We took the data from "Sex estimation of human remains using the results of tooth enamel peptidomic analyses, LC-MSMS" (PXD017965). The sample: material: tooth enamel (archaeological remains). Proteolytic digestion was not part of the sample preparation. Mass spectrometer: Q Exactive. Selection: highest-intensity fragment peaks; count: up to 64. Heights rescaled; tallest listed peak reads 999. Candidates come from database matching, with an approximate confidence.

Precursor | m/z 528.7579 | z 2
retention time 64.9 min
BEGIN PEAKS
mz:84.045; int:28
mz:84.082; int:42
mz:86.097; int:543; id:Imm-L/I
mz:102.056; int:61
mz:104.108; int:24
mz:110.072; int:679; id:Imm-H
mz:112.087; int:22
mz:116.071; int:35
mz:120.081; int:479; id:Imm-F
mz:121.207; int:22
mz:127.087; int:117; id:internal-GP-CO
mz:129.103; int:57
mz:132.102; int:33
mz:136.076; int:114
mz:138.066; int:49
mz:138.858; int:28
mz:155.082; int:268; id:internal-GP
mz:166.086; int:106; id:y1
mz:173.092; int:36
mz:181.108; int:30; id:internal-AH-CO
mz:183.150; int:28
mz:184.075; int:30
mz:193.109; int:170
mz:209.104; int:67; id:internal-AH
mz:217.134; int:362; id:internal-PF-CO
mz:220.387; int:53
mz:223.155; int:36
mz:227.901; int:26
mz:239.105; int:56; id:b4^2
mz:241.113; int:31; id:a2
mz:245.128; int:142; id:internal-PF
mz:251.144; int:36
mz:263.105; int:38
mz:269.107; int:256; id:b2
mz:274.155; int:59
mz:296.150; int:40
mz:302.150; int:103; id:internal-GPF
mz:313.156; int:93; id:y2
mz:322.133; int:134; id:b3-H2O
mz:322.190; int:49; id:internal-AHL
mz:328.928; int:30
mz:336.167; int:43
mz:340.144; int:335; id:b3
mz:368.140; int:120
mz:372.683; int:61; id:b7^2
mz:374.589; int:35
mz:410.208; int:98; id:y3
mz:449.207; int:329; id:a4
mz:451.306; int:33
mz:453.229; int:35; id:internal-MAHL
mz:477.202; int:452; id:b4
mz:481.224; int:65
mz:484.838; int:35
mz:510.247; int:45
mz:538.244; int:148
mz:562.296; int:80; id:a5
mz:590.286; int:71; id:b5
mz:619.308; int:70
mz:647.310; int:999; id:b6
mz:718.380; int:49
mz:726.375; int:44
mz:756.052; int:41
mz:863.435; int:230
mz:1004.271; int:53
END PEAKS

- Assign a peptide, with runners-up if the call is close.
  HMAHLGPFF, 0.99